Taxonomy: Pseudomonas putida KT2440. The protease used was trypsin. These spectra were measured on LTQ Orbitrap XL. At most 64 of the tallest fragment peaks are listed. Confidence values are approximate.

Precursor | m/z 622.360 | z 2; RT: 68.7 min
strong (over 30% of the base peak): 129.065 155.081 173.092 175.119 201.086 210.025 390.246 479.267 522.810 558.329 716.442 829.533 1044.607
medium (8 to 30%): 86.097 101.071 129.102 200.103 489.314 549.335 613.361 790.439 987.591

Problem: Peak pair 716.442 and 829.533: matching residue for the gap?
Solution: The match is leucine or isoleucine (L/I): gap 113.091, residue mass 113.084.

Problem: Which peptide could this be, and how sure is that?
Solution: GAAGGTINLVSKR (0.99)

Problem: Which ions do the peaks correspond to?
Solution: imm L/I 86.10; a2 101.07; b2 129.07; y1 175.12; b3 200.10; y3 390.25; y4 489.31; y10^2 522.81; y11^2 558.33; parent-H2O^2 613.36; y6 716.44; y7 829.53; y9 987.59; y10 1044.61

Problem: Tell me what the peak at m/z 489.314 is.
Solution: The ion at m/z 489.314 is y4, corresponding to the last 4 residues (VSKR), charge 1+.

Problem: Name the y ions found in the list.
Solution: y1, y3, y4, y6, y7, y9, y10 and y11.

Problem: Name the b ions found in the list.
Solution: b2 and b3.